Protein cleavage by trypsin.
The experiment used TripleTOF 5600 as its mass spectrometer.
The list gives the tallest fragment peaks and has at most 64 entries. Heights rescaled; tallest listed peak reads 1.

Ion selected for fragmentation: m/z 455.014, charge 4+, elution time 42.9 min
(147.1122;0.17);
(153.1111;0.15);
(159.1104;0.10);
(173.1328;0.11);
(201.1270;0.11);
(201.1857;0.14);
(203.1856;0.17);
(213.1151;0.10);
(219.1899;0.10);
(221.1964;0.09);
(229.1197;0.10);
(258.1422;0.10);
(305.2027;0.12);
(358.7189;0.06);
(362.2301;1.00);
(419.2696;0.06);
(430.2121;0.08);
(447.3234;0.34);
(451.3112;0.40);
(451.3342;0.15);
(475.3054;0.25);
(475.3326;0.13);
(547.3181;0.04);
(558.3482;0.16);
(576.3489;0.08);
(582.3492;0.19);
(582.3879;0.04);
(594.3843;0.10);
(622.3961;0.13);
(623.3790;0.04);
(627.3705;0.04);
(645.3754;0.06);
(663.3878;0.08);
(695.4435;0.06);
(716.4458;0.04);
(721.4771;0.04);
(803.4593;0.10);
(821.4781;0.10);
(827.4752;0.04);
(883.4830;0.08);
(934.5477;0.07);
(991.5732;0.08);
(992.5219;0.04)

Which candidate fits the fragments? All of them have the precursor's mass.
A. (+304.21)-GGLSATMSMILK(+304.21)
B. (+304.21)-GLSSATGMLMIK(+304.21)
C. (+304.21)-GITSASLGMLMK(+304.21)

The peptide is (+304.21)-GITSASLGMLMK(+304.21) (C).

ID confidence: 0.99
Fragment ions: 258.1422 -> internal-SLG | 305.2027 -> cleaved tag | 362.2301 -> b1 | 447.3234 -> a2 | 451.3112 -> y1 | 475.3054 -> b2 | 558.3482 -> b3-18 | 576.3489 -> b3 | 582.3492 -> y2 | 645.3754 -> b4-18 | 663.3878 -> b4 | 695.4435 -> y3 | 716.4458 -> b5-18 | 803.4593 -> b6-18 | 821.4781 -> b6 | 883.4830 -> y5 | 934.5477 -> b7 | 991.5732 -> b8